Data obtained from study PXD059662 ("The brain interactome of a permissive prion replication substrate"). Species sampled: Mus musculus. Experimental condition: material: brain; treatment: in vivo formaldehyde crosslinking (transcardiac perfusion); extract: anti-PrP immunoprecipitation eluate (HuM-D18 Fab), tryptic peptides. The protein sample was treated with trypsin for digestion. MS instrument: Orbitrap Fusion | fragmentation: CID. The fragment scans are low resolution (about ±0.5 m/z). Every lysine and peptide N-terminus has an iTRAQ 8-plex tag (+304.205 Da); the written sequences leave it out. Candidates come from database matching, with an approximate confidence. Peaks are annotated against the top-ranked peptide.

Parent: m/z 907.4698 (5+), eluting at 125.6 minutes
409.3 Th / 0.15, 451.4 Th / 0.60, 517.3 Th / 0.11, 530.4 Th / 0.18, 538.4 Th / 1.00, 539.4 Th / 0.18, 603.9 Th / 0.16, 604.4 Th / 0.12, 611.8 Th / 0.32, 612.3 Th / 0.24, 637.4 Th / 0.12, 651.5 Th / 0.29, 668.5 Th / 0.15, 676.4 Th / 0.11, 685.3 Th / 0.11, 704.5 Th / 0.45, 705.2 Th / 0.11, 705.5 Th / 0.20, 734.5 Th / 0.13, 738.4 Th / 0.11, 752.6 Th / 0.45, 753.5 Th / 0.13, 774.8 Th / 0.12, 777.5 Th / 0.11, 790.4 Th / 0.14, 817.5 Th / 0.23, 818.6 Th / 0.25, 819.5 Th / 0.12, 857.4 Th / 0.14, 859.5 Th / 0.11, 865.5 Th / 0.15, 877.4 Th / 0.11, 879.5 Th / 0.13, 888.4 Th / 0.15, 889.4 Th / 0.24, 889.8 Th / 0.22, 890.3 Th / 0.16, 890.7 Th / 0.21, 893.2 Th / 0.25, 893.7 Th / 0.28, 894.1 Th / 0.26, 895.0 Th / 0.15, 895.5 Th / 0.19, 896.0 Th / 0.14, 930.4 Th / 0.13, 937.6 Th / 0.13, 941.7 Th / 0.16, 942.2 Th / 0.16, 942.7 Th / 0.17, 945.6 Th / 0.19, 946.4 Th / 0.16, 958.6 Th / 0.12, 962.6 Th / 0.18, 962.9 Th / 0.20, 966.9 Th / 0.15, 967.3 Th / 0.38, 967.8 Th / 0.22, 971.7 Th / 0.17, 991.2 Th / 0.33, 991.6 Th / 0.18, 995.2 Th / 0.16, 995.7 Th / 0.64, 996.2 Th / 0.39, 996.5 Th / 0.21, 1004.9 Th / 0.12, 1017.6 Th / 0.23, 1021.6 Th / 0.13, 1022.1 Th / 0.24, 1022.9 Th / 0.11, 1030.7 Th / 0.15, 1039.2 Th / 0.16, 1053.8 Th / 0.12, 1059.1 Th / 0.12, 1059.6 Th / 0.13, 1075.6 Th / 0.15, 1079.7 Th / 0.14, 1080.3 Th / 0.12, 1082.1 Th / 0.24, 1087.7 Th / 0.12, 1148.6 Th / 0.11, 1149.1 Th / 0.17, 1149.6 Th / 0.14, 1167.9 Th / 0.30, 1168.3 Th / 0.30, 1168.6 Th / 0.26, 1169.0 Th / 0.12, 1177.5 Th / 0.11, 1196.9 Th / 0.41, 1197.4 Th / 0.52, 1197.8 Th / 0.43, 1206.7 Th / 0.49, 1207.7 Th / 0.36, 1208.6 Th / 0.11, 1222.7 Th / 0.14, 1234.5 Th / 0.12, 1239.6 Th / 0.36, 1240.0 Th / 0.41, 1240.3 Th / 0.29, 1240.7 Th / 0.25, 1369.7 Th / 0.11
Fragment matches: [(451.4, "y1"), (538.4, "y2"), (539.4, "y2 iso1"), (651.5, "y3"), (704.5, "b4"), (734.5, "y4-H2O"), (752.6, "y4"), (753.5, "y4 iso1"), (817.5, "b5"), (967.3, "y21 3+"), (996.2, "y22 3+"), (1053.8, "y7"), (1196.9, "y28 3+"), (1240.0, "y29 3+")]
Rank 1: VDNALQ(deam)SGNSQESVTEQDSKDSTYSLSSTLTLSK - speculative or VDNALQSGN(deam)SQESVTEQDSKDSTYSLSSTLTLSK - speculative or VDNALQSGNSQ(deam)ESVTEQDSKDSTYSLSSTLTLSK - speculative or VDNALQSGNSQESVTEQDSKDSTYSLSSTLTLSK picked at isotope +1 - speculative